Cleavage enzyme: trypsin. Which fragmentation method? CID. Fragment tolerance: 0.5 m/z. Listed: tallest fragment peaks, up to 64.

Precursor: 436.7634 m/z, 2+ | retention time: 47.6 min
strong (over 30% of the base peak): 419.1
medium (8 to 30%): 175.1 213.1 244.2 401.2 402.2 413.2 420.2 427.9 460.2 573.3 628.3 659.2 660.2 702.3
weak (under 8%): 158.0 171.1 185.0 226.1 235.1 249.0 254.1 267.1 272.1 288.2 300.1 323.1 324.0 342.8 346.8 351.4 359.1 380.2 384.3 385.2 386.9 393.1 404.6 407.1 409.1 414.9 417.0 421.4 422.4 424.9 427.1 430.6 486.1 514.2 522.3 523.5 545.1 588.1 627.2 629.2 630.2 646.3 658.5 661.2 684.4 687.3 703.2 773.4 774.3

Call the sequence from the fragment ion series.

The precursor m/z of 436.7634 at charge 2+ translates to a neutral mass of 871.512 Da.

y series (read from the C-terminus; start 19.018, water plus a proton):
y1 175.1: +156.1 = R
y2 288.2: +113.1 = L/I
y3 359.1: +70.9 = A
y4 460.2: +101.1 = T
y5 573.3: +113.1 = L/I
y6 702.3: +129.0 = E
y7 773.4: +71.1 = A
MH+ minus the last y ion: 99.1 = V

Start at 1.007 (a proton) and follow the b series from the N-terminus:
b ion 300.1: +299.1 = a gap that fits L/I + W (order open)
b ion 413.2: +113.1 = L/I
b ion 514.2: +101.0 = T
Spacing between the final b ion and MH+ minus water: 340.3 = a gap, not read here

Peptide match VAELTALR; calc. mass 871.513 Da. The mass differences alone cannot distinguish L from I.

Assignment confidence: 0.99
Matched peaks: 158.0: y1-NH3 | 175.1: y1 | 272.1: a3 | 288.2: y2 | 300.1: b3 | 359.1: y3 | 385.2: a4 | 413.2: b4 | 427.9: precursor-H2O++ | 460.2: y4 | 514.2: b5 | 573.3: y5 | 684.4: y6-H2O | 702.3: y6 | 703.2: y6 13C | 773.4: y7 | 774.3: y7 13C